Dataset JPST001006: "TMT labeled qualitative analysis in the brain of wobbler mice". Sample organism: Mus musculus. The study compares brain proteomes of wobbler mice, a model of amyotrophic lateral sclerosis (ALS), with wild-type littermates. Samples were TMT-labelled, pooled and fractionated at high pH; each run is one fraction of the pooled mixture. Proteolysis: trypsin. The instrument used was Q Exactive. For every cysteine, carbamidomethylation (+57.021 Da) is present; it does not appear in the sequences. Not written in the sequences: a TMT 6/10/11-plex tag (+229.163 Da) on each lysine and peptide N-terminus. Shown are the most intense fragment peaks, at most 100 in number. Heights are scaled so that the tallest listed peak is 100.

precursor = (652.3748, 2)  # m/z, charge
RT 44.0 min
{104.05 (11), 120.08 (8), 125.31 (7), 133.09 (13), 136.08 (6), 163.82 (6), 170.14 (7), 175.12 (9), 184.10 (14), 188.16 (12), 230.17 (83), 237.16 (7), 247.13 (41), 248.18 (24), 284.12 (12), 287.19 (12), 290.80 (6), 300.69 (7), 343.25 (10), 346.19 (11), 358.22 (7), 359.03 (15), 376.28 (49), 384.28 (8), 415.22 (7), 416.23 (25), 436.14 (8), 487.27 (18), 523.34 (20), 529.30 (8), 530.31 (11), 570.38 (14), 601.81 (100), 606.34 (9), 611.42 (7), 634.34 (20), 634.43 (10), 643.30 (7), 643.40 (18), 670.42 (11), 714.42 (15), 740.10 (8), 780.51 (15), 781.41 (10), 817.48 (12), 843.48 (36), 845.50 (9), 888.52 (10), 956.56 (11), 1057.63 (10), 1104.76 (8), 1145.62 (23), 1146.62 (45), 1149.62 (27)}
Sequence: GEAFFFK
Match confidence: 99%
Molecular formula: C59[13C]8H96N10[15N]2O14
Error: -2.1 ppm
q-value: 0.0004
Source protein: Matrix metalloproteinase-17 (Mmp17, Q9R0S3)
Observed mass: 1302.735 Da
Stretches of unproven order: none
Interpreted peaks:
376.28: y1
523.34: y2
670.42: y3
817.48: y4
888.52: y5
287.19: b1
416.23: b2
487.27: b3
634.34: b4
781.41: b5
606.34: a4
120.08: immonium F
230.17: tag ion